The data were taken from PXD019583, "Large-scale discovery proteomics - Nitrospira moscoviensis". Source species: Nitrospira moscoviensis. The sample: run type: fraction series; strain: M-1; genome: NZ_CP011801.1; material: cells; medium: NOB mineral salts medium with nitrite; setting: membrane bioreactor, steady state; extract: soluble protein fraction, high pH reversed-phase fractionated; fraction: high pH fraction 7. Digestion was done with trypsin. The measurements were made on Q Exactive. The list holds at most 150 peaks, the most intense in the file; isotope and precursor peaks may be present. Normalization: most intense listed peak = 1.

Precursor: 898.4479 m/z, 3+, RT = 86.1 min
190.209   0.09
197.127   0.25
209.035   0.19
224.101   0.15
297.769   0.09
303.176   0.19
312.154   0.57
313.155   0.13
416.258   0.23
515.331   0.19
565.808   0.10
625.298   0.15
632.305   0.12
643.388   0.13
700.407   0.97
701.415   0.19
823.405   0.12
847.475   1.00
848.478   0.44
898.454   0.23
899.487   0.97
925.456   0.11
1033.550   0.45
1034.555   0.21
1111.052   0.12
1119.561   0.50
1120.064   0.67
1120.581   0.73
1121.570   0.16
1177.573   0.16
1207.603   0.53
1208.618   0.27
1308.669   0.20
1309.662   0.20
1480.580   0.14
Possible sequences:
  GSPVDPNRLYASQTSSWFGQVIQR - secure
PTMs: none; Precursor error: -5.2 ppm; Intensity explained: 77%; Bonds covered: 12 of 23; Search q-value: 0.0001; Organism: Nitrospira moscoviensis; Stretches of unproven order: G1-D5, P6-R8, L9-Q13, Q23-R24
Annotated peaks: 303.176 -> y(2), 416.258 -> y(3), 515.331 -> y(4), 643.388 -> y(5), 700.407 -> y(6), 847.475 -> y(7), 1033.550 -> y(8), 1120.581 -> y(9), 1207.603 -> y(10), 1308.669 -> y(11), 1119.561 -> y(19)^2, 823.405 -> b(8), 1111.052 -> y(19)-NH3^2, 1309.662 -> y(23)-H2O^2, 224.101 -> b(3)-H2O, 898.454 -> precursor^3, 197.127 -> PV internal, 312.154 -> PVD internal, 313.155 -> PVD internal+i, 701.415 -> y(6)+i, 848.478 -> y(7)+i, 1034.555 -> y(8)+i, 1120.064 -> y(19)^2+i